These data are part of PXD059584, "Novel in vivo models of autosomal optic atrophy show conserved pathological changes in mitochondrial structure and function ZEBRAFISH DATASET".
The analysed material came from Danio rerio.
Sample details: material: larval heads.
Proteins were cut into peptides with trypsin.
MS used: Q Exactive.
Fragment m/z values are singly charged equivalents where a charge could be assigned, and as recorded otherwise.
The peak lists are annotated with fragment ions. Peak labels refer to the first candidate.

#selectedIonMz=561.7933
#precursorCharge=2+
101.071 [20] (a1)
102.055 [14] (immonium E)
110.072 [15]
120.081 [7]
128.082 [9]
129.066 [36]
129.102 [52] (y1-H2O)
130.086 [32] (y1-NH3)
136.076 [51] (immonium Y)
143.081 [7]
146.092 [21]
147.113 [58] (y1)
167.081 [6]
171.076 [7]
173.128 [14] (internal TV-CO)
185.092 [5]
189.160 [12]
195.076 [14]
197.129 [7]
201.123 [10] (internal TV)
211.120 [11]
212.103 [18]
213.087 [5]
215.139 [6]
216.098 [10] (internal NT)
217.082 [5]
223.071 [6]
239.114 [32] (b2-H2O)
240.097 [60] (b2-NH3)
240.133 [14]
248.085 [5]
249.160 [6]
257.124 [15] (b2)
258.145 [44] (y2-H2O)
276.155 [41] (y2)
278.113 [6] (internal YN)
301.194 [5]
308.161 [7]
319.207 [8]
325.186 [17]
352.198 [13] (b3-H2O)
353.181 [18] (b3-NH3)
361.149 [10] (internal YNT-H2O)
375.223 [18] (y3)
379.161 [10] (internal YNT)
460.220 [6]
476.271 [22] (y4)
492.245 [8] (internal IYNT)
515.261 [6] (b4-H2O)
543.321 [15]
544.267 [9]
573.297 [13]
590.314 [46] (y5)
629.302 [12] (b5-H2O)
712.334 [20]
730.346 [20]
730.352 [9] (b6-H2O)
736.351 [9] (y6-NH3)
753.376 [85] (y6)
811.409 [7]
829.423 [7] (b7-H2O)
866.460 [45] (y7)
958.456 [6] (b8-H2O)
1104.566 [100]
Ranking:
- QQIYNTVEK - high, 99%
Modified residues: none
Mass error: +0.3 ppm
Backbone bonds with an ion: 7 of 8
Source protein: Trifunctional enzyme subunit alpha, mitochondrial (hadhab, A3KMH5)
Residues: 280-288
Order not fixed by the main ion series: none